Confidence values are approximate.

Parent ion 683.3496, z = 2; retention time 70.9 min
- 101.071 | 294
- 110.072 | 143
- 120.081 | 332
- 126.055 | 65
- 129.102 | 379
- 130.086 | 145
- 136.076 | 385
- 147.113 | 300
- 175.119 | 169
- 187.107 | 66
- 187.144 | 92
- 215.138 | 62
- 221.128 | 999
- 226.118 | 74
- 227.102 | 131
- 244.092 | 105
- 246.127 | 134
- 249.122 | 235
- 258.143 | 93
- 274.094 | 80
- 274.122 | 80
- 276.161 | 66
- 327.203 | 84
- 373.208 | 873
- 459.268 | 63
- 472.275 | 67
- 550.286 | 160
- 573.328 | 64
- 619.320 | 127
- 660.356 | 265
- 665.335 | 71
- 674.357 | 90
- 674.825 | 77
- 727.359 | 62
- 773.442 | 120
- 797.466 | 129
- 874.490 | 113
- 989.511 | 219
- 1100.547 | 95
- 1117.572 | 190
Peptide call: TFQDTISTVPEK
Chance of being right: 99%
Mods: none | Chemical formula: C60H96N14O22 | Monoisotopic mass: 1364.6824 Da | Mass error: +1.7 ppm | Explained intensity: 74% | Bond coverage: 9 of 11 | From protein: Tumor necrosis factor ligand superfamily member 10 (Tnfsf10, P50592) | Taxon: Mus musculus
Marked peaks: 101.071: Q immonium | 120.081: F immonium | 129.102: y1-H2O | 130.086: y1-NH3 | 147.113: y1 | 187.144: int TI-CO | 215.138: int TI | 221.128: a2 | 227.102: int PE | 244.092: int QD | 249.122: b2 | 258.143: y2-H2O | 373.208: y3 | 472.275: y4 | 550.286: y10-H2O++ | 573.328: y5 | 660.356: y6 | 674.825: p-NH3++ | 773.442: y7 | 874.490: y8 | 989.511: y9 | 1100.547: y10-NH3 | 1117.572: y10

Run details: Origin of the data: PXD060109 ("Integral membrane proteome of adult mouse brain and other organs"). Derived from Mus musculus. The sample: genotype: wild type; material: lung; extract: integral membrane fraction (carbonate-extracted); time: adult. Proteins were cut into peptides with trypsin.